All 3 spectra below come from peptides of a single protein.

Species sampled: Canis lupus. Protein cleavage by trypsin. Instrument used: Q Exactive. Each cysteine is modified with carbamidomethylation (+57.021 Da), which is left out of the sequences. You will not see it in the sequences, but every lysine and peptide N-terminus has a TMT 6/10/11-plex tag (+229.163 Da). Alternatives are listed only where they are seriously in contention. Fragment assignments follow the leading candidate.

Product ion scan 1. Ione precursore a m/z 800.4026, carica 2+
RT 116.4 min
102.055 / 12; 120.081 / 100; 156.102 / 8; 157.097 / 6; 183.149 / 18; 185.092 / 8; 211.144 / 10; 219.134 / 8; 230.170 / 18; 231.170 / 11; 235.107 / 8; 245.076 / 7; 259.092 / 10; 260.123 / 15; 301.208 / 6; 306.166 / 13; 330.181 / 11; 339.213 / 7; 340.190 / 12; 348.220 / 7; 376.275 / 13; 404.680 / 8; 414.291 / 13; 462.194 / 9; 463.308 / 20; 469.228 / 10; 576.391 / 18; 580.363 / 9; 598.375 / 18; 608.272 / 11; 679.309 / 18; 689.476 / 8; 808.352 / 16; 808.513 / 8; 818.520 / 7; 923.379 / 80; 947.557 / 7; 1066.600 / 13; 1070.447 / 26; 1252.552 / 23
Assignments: 102.055 -> E immonium | 120.081 -> F immonium | 230.170 -> whole tag | 231.170 -> y_2 | 245.076 -> ED internal | 608.272 -> b_3 | 679.309 -> b_4 | 808.352 -> b_5 | 923.379 -> b_6 | 1070.447 -> b_7 | 1252.552 -> b_9-H2O
ID: MSCAEDFLSVVL
Assignment confidence: near certain, 99%

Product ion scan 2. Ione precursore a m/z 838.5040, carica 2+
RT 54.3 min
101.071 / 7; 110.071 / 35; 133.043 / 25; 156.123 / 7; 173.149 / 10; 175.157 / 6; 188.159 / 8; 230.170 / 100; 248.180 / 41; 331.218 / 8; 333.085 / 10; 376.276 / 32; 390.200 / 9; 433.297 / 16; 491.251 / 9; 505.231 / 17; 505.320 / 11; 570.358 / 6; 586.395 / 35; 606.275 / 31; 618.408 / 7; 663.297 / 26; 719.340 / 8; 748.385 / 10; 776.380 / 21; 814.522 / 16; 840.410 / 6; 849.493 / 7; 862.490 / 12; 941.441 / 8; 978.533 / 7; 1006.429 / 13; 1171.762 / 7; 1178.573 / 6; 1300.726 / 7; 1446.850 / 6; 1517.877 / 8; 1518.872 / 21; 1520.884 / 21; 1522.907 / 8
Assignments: 133.043 -> C(cam) immonium | 230.170 -> whole tag | 376.276 -> y_1 | 390.200 -> b_1 | 505.231 -> b_2 | 505.320 -> y_2 | 586.395 -> y_6++ | 618.408 -> y_3 | 814.522 -> y_5 | 862.490 -> b_3 | 1171.762 -> y_6 | 1300.726 -> b_7
ID: CDKPVLEK
Assignment confidence: near certain, 99%

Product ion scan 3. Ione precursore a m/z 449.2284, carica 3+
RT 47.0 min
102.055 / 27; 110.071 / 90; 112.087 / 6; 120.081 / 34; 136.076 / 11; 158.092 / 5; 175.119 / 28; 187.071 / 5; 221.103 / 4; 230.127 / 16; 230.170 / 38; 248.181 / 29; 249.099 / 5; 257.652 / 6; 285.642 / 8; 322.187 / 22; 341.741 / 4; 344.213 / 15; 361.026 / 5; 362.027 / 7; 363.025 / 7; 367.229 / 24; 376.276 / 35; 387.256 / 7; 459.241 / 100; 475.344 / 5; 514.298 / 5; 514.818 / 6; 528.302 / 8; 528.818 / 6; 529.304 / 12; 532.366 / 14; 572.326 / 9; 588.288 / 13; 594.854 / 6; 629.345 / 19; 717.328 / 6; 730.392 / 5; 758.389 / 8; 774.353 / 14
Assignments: 102.055 -> E immonium | 110.071 -> H immonium | 112.087 -> R-NH3 immonium | 120.081 -> F immonium | 158.092 -> y_1-NH3 | 175.119 -> y_1 | 187.071 -> GE internal | 230.127 -> y_3++ | 230.170 -> whole tag | 285.642 -> y_4-H2O++ | 322.187 -> y_2 | 344.213 -> b_1 | 459.241 -> b_2 | 572.326 -> b_3 | 588.288 -> y_4 | 629.345 -> b_4 | 717.328 -> y_5 | 730.392 -> a_5 | 758.389 -> b_5 | 774.353 -> y_6
ID: NDLGEEHFR
Assignment confidence: near certain, 99%

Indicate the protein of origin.
Albumin (ALB, P49822).

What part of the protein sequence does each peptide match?
NDLGEEHFR (36-44), CDKPVLEK (303-310), MSCAEDFLSVVL (470-481).

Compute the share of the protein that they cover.
Of 608 residues, they cover 29 (5%).